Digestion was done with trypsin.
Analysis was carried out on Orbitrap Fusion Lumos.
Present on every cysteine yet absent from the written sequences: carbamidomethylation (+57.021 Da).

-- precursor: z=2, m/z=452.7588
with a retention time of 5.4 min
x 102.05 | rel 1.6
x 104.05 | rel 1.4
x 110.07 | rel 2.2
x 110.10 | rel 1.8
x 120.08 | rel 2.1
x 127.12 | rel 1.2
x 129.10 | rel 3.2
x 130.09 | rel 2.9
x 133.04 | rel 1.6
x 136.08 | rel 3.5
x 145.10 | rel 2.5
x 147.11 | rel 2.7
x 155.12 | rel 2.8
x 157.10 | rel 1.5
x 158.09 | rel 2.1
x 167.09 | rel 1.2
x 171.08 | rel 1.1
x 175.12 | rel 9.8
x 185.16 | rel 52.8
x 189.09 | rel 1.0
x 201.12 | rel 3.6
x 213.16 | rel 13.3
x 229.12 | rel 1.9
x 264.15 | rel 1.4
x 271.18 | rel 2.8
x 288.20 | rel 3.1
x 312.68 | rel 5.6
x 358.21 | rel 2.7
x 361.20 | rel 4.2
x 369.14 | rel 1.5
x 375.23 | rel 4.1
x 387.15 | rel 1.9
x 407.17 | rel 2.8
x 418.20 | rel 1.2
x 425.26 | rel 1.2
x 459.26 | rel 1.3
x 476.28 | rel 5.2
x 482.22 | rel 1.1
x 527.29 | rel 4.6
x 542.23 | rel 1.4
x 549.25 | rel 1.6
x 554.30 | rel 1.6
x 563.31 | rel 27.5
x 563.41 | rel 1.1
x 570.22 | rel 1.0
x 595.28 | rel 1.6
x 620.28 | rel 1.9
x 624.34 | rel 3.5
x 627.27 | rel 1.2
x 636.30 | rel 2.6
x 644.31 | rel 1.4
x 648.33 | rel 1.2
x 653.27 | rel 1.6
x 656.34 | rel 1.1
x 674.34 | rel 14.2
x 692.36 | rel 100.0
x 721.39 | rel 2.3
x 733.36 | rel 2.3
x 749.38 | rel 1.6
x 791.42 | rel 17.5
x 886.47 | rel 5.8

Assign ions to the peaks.
- 175.12: y1
- 288.20: y2
- 375.23: y3
- 476.28: y4
- 563.31: y5
- 692.36: y6
- 791.42: y7
- 213.16: b2
- 158.09: y1-NH3
- 271.18: y2-NH3
- 358.21: y3-NH3
- 459.26: y4-NH3
- 674.34: y6-H2O
- 185.16: a2
- 171.08: internal ST-H2O
- 189.09: internal ST
- 201.12: internal SL
- 229.12: internal VE
- 102.05: immonium E

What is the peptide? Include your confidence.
{"LVESTSLR": "99%"}

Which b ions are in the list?
b2.

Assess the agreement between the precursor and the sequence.
The calculated value is m/z 452.7585, and the resulting error is +0.6 ppm.